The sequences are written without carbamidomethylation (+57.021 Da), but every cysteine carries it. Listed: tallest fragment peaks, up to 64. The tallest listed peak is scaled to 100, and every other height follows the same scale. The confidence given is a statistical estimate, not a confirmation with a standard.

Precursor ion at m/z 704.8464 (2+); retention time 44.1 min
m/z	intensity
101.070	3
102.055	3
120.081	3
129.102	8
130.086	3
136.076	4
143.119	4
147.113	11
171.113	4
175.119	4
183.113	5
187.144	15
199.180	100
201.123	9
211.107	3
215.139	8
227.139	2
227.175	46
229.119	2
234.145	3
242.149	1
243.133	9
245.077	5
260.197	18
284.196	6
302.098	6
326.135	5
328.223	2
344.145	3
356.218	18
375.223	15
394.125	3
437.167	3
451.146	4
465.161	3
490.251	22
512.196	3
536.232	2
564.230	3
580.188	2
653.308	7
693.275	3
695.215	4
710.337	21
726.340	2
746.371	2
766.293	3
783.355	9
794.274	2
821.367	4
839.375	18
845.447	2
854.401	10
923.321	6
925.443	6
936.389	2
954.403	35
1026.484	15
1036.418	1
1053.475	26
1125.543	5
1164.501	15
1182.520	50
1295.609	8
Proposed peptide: IIEVDEGYN[Deamidated]DIK, very high
Calculated monoisotopic mass: 1407.6769 Da; Error: +0.9 ppm; Explained intensity: 79%; Cleavages seen: 11 of 11; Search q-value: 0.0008; From protein: acetyl-CoA C-acetyltransferase (SMACR_04779, A0A8S9A127); Protein's organism: Sordaria macrospora
Marked peaks: 102.06 imm(E) | 129.10 y1-H2O | 130.09 y1-NH3 | 136.08 imm(Y) | 147.11 y1 | 199.18 a2 | 201.12 internal EV-CO | 211.11 internal EV-H2O | 215.14 internal IE-CO | 227.18 b2 | 229.12 internal EV | 243.13 internal IE | 245.08 internal DE | 260.20 y2 | 302.10 internal DEG | 326.14 internal EVD-H2O | 328.22 a3 | 344.15 internal EVD | 356.22 b3 | 375.22 y3 | 394.13 internal YN[Deamidated]D | 451.15 internal GYN[Deamidated]D | 465.16 internal DEGY | 490.25 y4 | 653.31 y5 | 710.34 y6 | 821.37 y7-H2O | 839.38 y7 | 936.39 y8-H2O | 954.40 y8 | 1053.48 y9 | 1164.50 y10-H2O | 1182.52 y10 | 1295.61 y11

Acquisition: The analysed material came from Sordaria macrospora. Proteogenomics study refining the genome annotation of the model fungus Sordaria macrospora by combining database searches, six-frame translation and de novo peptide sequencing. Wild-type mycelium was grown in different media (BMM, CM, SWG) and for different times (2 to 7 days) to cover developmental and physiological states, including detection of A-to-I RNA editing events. Recorded for this sample: strain: R19027 (wild type); genotype: wild type; genome: PRJNA391581; material: mycelium; time: 7 days; medium: BMM liquid medium; method: trypsin digestion, pH 8. Proteolysis was carried out with trypsin.